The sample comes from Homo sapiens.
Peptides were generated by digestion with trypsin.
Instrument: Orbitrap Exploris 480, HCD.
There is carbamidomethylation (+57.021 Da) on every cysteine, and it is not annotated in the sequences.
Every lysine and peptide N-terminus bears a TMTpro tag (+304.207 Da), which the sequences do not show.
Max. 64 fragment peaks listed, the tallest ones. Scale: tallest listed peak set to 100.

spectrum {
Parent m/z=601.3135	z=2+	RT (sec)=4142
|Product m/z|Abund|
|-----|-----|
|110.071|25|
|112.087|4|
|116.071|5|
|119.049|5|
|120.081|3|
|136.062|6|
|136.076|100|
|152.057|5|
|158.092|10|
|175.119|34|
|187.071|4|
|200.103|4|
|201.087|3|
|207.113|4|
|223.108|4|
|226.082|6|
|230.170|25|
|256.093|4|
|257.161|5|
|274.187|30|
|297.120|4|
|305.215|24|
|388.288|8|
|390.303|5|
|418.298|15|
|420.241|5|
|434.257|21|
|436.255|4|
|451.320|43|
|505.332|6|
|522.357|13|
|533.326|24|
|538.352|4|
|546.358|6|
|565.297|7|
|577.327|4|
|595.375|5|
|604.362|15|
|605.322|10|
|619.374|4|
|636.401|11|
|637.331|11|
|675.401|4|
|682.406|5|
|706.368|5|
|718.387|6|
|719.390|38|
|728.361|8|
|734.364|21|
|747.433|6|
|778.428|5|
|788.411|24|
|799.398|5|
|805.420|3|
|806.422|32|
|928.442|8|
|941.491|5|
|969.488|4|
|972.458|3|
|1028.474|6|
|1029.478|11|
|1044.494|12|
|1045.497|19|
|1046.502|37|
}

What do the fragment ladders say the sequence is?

A neutral mass of 1200.612 Da follows from the precursor at m/z 601.3135 with charge 2+.

y ladder as read from the C-terminus, with water plus a proton (19.018) as the base:
y1 175.119: +156.101 = R
y2 274.187: +99.068 = V
y? 637.331: +363.144 = a gap of unknown composition
From the last y ion up to MH+: 564.29 = possibly E + M, after taking off the terminal +304.21 (order not shown)

In the b series, reading runs from the N-terminus and begins at a proton (1.007):
b1 436.255: +435.248 = M with the terminal +304.21
b2 565.297: +129.042 = E
b3 728.361: +163.064 = Y
b4 799.398: +71.037 = A
b5 928.442: +129.044 = E
From the final b ion to the full peptide (MH+, water subtracted): 255.17 = possibly R + V (order not shown)

Answer: the peptide is MEYAEVR, with calculated mass 1200.613 Da.

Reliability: 99%
Interpreted peaks: 175.119 -> y1; 274.187 -> y2; 637.331 -> y5; 436.255 -> b1; 565.297 -> b2; 728.361 -> b3; 799.398 -> b4; 928.442 -> b5; 158.092 -> y1-NH3; 257.161 -> y2-NH3; 112.087 -> immonium R-NH3; 136.076 -> immonium Y; 305.215 -> intact tag
Probably mixed in: EVADSYAQNAK (3+, m/z 602.00): 451.320 -> y1; 522.357 -> y2; 533.326 -> b2; 604.362 -> b3; 636.401 -> y3; 719.390 -> b4; 806.422 -> b5; 969.488 -> b6